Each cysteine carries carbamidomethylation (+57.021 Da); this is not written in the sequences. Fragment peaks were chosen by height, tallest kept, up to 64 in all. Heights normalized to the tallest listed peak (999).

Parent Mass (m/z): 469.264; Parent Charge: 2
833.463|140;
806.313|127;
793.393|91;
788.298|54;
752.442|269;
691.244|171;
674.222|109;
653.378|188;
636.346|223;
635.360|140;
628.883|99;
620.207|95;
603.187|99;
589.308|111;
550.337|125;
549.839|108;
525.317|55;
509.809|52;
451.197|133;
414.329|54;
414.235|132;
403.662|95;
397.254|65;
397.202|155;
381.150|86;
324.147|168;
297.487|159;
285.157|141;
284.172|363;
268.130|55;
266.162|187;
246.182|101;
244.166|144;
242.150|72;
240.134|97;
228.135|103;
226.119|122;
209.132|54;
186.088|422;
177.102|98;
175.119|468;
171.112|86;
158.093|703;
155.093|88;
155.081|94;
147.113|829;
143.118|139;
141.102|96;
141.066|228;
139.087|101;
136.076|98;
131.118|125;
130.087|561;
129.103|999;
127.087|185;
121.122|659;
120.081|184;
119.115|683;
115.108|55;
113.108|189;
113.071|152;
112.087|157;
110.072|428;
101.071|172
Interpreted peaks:
- 101.071: imm. Q
- 110.072: imm. H
- 129.103: y1-H2O
- 130.087: y1-NH3
- 147.113: y1
- 158.093: a2
- 186.088: b2
- 266.162: y2-H2O
- 268.130: b3-NH3
- 284.172: y2
- 285.157: b3
- 397.254: y3
- 525.317: y4
- 636.346: b6-H2O
- 653.378: y5
- 752.442: y6
Potential peptides:
  NAVQQLHK, probability 0.99
Modified residues: none
Chemical formula: C40H68N14O12
Monoisotopic mass: 936.5141 Da
Explained intensity: 44%
Bond coverage: 6 of 7
From protein: Coiled-coil domain-containing protein 186 (CCDC186, Q7Z3E2)
Position in protein: 281-288
Species: Homo sapiens
Precursor neutral mass: 936.513 Da

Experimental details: Material from Homo sapiens was analysed. Conditions of this sample: material: liver tissue; method: LC-MS/MS, Q Exactive HF. The proteins underwent trypsin digestion. Peptide fragmentation: HCD.